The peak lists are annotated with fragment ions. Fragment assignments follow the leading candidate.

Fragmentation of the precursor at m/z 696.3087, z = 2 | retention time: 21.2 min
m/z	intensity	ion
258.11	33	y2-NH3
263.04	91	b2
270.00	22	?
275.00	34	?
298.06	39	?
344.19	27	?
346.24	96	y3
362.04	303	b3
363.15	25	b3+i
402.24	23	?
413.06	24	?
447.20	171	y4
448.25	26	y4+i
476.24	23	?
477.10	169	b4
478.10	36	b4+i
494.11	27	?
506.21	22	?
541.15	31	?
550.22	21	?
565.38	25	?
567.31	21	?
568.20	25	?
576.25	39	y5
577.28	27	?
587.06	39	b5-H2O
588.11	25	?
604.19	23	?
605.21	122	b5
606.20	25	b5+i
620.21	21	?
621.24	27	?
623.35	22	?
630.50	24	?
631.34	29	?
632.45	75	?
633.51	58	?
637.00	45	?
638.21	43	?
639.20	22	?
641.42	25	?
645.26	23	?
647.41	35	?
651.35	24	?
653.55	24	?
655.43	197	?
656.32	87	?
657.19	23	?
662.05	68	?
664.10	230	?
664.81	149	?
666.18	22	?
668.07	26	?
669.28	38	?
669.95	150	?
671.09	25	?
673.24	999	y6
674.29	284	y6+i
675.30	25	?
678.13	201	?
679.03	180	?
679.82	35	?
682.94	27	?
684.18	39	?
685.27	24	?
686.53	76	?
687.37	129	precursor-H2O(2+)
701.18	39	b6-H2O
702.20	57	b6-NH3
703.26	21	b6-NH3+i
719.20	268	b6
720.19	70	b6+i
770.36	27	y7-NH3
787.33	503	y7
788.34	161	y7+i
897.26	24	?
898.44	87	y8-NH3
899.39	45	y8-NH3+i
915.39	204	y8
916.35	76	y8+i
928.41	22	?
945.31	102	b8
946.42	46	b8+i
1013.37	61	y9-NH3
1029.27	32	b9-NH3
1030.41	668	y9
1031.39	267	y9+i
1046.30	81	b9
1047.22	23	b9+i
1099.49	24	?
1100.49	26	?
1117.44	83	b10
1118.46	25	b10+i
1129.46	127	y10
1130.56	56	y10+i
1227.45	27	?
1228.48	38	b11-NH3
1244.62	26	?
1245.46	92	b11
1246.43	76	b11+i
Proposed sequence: M(+15.99)DVDQNPETAQK
Match probability: 99%
Elemental formula: C55H90N16O24S; Monoisotopic mass: 1390.6035 Da; Mass error: -0.4 ppm; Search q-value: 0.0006; Measured neutral mass: 1390.603 Da; Order taken from the database: M1-D2

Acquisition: Proteins were digested with trypsin. Setup: LTQ Orbitrap Velos, CID. Low-resolution MS/MS; allow 0.5 m/z on fragment masses.